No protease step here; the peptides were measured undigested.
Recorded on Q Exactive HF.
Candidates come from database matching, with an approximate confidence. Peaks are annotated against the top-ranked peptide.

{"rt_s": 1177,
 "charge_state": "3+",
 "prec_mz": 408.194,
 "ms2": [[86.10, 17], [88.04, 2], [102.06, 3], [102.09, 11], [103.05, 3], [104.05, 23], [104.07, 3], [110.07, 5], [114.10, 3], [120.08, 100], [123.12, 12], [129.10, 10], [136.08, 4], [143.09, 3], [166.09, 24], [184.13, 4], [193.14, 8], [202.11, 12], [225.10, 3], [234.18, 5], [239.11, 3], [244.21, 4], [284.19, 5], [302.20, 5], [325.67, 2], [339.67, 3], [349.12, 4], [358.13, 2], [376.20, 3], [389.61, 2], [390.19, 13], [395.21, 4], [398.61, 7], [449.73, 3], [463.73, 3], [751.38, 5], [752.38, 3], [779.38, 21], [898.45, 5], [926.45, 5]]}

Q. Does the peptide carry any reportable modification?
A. No, nothing to report.

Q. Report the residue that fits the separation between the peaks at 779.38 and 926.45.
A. Peak-to-peak difference 147.07; matches phenylalanine (F), residue mass 147.07.

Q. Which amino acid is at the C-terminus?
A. F (phenylalanine).

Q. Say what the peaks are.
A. 166.09 y1 +F | 239.11 b2 +TH | 395.21 b3 +R | 325.67 b6²⁺ +PTG | 779.38 b7 +E | 390.19 b7²⁺ | 926.45 b8 +F | 463.73 b8²⁺ | 751.38 a7 | 898.45 a8 | 102.06 imm(E) | 104.05 imm(M) | 110.07 imm(H) | 120.08 imm(F)

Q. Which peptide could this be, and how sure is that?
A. THRPTGEFMF, near certain

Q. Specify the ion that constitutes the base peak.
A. mz=120.08; ion=imm(F); description=the immonium ion of phenylalanine

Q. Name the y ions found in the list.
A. y1.

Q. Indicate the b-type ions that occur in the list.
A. b2, b3, b6, b7 and b8.